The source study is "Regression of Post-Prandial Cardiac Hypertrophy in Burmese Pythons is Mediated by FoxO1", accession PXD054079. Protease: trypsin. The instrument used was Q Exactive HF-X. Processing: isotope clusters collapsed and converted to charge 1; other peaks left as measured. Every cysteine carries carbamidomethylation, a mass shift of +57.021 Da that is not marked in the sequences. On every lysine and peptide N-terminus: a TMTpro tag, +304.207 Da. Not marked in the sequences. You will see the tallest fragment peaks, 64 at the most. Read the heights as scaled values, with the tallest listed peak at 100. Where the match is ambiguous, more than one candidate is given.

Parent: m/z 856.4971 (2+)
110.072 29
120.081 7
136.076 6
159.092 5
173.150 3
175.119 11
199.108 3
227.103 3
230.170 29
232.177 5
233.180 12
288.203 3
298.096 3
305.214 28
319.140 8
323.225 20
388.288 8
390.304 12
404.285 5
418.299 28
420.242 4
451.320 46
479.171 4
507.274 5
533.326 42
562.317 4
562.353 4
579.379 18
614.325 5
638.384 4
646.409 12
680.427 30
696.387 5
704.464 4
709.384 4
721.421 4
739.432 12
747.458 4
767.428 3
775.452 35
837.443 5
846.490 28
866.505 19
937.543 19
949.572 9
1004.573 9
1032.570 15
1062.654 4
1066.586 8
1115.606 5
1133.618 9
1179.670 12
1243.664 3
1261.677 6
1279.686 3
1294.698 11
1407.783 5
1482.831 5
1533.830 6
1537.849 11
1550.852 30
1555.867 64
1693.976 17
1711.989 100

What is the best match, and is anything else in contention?
1. LDLEAWTQK: 99%

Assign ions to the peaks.
mz,ion
159.092,immonium W
305.214,cleaved tag
390.304,a1
418.299,b1
451.320,y1
533.326,b2
562.353,y2-NH3
579.379,y2
646.409,b3
680.427,y3
747.458,a4
775.452,b4
846.490,b5
866.505,y4
937.543,y5
1004.573,a6
1032.570,b6
1066.586,y6
1115.606,b7-H2O
1133.618,b7
1179.670,y7
1243.664,b8-H2O
1261.677,b8
1294.698,y8
1711.989,parent

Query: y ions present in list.
y1, y2, y3, y4, y5, y6, y7 and y8.

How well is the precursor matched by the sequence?
Expected m/z 856.4974; deviation -0.3 ppm.